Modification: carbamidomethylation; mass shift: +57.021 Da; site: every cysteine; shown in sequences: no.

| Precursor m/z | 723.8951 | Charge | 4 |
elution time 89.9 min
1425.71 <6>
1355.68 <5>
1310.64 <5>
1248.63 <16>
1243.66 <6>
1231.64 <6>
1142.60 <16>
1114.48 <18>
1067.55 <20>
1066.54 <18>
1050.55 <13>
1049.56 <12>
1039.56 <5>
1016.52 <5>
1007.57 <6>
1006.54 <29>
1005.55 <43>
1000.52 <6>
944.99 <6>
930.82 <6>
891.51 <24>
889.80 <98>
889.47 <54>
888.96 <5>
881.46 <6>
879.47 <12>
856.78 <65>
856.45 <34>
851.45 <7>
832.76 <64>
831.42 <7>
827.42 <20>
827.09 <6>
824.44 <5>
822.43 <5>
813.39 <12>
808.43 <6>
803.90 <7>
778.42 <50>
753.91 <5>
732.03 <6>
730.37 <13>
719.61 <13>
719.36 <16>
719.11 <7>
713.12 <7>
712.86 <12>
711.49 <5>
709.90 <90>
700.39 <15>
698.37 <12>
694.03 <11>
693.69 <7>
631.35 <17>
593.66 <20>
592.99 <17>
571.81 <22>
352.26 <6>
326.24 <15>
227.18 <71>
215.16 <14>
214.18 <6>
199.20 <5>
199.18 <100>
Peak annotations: y6 at 631.35 | y7 +F at 778.42 | y8 +I at 891.51 | y9 +N at 1005.55 | y10 +H at 1142.60 | y10++ at 571.81 | y11 +T at 1243.66 | y18++ at 1049.56 | y22++ at 1248.63 | y22+++ at 832.76 | y23+++ +A at 856.45 | y24+++ +V at 889.47 | b2 +LI at 227.18 | b3 +V at 326.24 | a2 at 199.18 | y23+++ M+1 at 856.78 | y24+++ M+1 at 889.80
Plausible peptides:
* LIVAPDADARWILSQTHNIFTQAGVR (high, 90%)
Mods: none; Monoisotopic mass: 2891.5406 Da; From protein: Zinc transporter 7 (SLC30A7, Q8NEW0); Position in protein: 340-365; Stretches of unproven order: P5-D8, A9-Q15, T21-R26

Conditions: The sample was sourced from Homo sapiens. Sample details: strain: U2OS; treatment: hydroxyurea; time: 24 h; extract: His10-SUMO-2 conjugate purification (denaturing). Protein cleavage by trypsin. Fragmentation mode: HCD.